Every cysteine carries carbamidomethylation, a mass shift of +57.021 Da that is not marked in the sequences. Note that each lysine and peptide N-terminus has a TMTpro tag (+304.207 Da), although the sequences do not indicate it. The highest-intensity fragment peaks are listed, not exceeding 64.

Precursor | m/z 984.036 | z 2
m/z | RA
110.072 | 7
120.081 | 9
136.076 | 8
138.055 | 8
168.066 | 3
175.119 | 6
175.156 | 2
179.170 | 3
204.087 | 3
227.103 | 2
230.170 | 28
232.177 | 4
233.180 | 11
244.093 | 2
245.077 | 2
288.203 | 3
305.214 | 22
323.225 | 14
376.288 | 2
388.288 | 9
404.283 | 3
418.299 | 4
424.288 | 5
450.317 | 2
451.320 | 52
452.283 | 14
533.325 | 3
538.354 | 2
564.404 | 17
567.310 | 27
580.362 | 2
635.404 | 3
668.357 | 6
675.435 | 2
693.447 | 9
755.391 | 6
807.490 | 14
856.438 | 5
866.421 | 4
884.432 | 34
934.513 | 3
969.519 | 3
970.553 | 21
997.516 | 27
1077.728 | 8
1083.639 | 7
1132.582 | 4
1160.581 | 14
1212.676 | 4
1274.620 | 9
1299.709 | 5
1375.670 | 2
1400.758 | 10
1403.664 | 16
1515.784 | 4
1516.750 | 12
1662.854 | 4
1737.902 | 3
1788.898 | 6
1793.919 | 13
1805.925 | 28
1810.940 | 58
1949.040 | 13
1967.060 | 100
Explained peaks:
120.081,Imm-F
136.076,Imm-Y
244.093,internal NE
305.214,cleaved tag
424.288,a1
451.320,y1
452.283,b1
564.404,y2
567.310,b2
668.357,b3
675.435,y3-H2O
693.447,y3
755.391,b4
807.490,y4
856.438,a5
866.421,b5-H2O
884.432,b5
969.519,a6
970.553,y5
997.516,b6
1083.639,y6
1132.582,a7
1160.581,b7
1212.676,y7
1274.620,b8
1299.709,y8
1375.670,a9
1400.758,y9
1403.664,b9
1515.784,y10
1516.750,b10
1967.060,parent
Assignment: FDTSEIYNELK
Confidence in the match: very strong
Other contenders: none
Chemical formula: C77[13C]14H141N15[15N]4O28
Calculated mass: 1966.0545 Da
Backbone bonds with an ion: 10 of 10
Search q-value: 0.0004
Measured neutral mass: 1966.057 Da
Order not shown by the fragments: none

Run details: Sample organism: Python bivittatus. Recorded for this sample: material: heart ventricle tissue; mixed: pooled feeding timepoints (TMT multiplex). Proteolysis was carried out with trypsin. The mass spectrometer used for acquisition was Q Exactive HF-X. Fragment m/z values are singly charged equivalents where a charge could be assigned, and as recorded otherwise.